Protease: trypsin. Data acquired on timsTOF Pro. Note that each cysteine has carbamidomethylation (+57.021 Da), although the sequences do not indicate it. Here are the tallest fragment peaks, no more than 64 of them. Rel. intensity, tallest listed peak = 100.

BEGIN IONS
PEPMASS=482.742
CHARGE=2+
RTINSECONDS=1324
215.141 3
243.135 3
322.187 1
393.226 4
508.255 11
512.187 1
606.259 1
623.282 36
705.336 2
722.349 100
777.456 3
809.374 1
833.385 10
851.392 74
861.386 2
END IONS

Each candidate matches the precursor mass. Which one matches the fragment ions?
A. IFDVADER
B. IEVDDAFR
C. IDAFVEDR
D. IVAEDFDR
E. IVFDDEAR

IEVDDAFR, option B.

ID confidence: 99%
What each peak is:
322.187	y2
393.226	y3
508.255	y4
623.282	y5
722.349	y6
851.392	y7
243.135	b2
606.259	y5-NH3
833.385	y7-H2O
215.141	a2